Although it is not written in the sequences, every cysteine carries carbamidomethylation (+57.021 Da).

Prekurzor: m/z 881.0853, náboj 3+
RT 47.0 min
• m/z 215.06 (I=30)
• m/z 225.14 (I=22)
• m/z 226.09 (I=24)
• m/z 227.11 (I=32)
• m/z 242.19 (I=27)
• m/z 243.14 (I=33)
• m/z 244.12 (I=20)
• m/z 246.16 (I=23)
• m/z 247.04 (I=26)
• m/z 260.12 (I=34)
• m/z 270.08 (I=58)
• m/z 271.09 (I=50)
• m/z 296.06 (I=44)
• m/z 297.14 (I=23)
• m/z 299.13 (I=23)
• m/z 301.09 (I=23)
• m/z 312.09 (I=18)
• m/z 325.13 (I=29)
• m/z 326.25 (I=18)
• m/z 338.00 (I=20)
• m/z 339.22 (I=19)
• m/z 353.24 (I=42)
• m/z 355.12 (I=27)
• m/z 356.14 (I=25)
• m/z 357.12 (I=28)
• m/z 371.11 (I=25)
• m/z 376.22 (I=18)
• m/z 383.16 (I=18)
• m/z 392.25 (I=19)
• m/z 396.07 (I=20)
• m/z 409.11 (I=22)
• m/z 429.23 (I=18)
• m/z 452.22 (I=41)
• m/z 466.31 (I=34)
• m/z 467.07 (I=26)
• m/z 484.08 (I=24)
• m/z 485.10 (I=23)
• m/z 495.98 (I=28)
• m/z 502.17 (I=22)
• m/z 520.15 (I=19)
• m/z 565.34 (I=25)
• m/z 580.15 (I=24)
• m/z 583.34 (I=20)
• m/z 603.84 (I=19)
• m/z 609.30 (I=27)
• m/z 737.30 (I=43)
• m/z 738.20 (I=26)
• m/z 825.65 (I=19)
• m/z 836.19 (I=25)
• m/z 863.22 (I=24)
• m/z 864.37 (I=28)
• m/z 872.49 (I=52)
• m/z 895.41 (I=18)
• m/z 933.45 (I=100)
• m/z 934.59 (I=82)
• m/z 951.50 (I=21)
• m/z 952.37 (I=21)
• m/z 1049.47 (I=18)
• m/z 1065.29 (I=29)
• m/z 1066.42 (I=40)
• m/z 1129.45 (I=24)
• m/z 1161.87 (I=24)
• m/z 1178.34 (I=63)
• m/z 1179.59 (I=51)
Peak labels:
- 260.12: a(2)
- 270.08: b(2)-H2O
- 338.00: y(2)
- 357.12: b(3)-H2O
- 409.11: y(3)
- 520.15: b(4)-H2O
- 565.34: b(8)^2
- 609.30: y(5)
- 737.30: y(6)
- 738.20: y(6)+i
- 825.65: y(14)^2
- 864.37: b(6)
- 933.45: y(8)
- 1129.45: b(8)
Candidates, best first:
1. WTSYYYQHYSTDIPVQLSAYR | 0.99
Modified residues: none
Molecular formula: C124H169N29O36
Precursor error: +2.1 ppm
Bonds covered: 8 of 20
Source protein: HTH-type transcriptional activator Btr (btr, P40408)
Precursor neutral mass: 2640.234 Da
Order taken from the database: W1-Y6, Y9-I13, P14-V15, L17-S18, Y20-R21

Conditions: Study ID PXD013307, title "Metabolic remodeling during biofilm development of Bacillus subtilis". The specimen is from Bacillus subtilis subsp. subtilis NCIB 3610 = ATCC 6051 = DSM 10. Recorded for this sample: strain: NCIB 3610; material: pellicle biofilm cells; time: 28 h. Proteins were cut into peptides with trypsin. The fragmentation method was HCD. Fragment tolerance: 0.5 m/z.